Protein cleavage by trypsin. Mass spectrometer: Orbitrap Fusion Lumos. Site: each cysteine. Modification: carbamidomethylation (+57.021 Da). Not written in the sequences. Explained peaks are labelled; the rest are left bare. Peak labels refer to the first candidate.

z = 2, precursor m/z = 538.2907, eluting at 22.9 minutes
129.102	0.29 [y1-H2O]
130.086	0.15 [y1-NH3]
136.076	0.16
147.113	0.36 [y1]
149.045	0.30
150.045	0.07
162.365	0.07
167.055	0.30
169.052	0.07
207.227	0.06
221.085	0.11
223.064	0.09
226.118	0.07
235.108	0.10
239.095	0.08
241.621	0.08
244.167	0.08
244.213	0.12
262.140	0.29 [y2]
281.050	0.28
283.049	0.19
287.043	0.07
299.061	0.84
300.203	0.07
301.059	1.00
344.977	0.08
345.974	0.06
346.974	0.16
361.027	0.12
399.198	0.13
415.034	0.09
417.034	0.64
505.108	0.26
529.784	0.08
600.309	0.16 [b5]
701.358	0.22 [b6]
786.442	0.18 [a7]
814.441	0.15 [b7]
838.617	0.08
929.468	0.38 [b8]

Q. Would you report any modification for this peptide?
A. No, nothing to report.

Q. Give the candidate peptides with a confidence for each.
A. RISNETLDK (0.98)

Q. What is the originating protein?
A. Vacuolar proton pump subunit B (EHI_189850, A0A8U0WP39), residues 471 to 479.

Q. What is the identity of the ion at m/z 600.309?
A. The ion b5 accounts for m/z 600.309: the first 5 residues (RISNE), charge 1+.

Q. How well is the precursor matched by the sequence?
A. Expected m/z 538.2907; deviation -0.1 ppm.

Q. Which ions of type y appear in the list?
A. y1 and y2.